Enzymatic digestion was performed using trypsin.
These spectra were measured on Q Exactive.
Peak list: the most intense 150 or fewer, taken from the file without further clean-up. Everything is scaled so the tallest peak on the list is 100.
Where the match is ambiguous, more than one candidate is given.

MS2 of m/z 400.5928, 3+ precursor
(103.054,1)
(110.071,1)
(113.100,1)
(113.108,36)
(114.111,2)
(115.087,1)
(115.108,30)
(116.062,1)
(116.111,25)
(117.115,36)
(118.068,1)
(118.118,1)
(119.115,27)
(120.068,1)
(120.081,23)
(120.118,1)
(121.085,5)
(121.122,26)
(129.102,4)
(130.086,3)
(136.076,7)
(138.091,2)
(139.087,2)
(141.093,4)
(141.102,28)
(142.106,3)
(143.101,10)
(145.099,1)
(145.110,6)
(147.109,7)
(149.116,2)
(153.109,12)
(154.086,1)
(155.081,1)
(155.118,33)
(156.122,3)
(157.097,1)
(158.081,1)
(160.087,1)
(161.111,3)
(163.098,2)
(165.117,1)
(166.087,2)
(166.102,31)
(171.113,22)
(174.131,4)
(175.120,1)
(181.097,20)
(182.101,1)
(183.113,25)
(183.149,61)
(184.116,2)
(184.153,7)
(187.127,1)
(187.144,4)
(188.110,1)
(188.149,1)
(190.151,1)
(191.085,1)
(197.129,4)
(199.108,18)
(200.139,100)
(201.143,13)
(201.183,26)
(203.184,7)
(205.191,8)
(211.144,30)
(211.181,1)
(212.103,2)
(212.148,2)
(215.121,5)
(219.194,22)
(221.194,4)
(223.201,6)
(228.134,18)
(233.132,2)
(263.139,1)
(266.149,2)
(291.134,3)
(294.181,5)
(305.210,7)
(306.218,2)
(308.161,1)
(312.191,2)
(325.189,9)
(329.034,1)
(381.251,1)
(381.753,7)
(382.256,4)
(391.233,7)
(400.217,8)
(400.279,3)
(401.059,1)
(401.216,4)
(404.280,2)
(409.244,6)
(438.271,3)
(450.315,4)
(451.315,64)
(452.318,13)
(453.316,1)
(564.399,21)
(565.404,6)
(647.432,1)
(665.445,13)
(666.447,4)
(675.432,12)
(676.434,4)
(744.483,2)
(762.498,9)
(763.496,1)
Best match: NIPIPTLK(+304.21)
Match probability: 0.99
Not ruled out: nothing close
Molecular formula: C49[13C]7H98N13[15N]O14
Precursor mass error: -2.2 ppm
Fragment annotation: 113.108 (tag reporter); 114.111 (tag reporter); 115.108 (tag reporter); 116.111 (tag reporter); 117.115 (tag reporter); 118.118 (tag reporter); 119.115 (tag reporter); 120.118 (tag reporter); 121.122 (tag reporter); 200.139 (a2); 201.143 (a2 isotope); 228.134 (b2); 294.181 (internal IPT-H2O); 305.210 (tag ion); 308.161 (b3-NH3); 312.191 (internal IPT); 325.189 (b3); 381.753 (y4++); 382.256 (y4++ isotope); 409.244 (internal PIPT); 438.271 (b4); 451.315 (y1); 452.318 (y1 isotope); 564.399 (y2); 565.404 (y2 isotope); 647.432 (y3-H2O); 665.445 (y3); 666.447 (y3 isotope); 744.483 (y4-H2O); 762.498 (y4); 763.496 (y4 isotope)